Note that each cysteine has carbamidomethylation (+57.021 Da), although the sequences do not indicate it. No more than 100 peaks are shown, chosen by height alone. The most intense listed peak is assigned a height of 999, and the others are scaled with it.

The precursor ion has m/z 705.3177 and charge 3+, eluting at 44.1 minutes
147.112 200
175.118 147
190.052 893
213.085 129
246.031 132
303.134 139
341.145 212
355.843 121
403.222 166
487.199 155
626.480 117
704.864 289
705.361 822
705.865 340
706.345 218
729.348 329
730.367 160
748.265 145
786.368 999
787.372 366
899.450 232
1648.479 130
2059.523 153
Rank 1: (ac)-M(ox)LEEDAAGPDQLGPNDLDR (0.90)
PTMs: acetylation on the N-terminus and oxidation on M1; Theoretical neutral mass: 2112.9270 Da; Precursor mass error: +2.0 ppm; Explained intensity: 57%; Cleavages seen: 7 of 18; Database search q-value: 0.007; Protein: Serine/threonine-protein phosphatase 4 catalytic subunit 2 (pph-4.2, Q9XTT8); Residues: 1-19
Explained peaks: y(1) = 175.12 | b(1) = 190.05 | int PD = 213.09 | b(2) = 303.13 | int PDQ = 341.15 | y(3) = 403.22 | int LEED = 487.20 | y(6) = 729.35 | y(7) = 786.37 | y(7) isotope = 787.37 | y(8) = 899.45

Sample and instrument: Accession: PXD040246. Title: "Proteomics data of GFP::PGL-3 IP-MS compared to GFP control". The origin of the sample is Caenorhabditis elegans. Sample details: material: embryos; treatment: heat stress (26 °C); extract: GFP-Trap immunoprecipitation. Proteins were cut into peptides with trypsin. Fragment spectra were generated by HCD and measured on Orbitrap Exploris 480.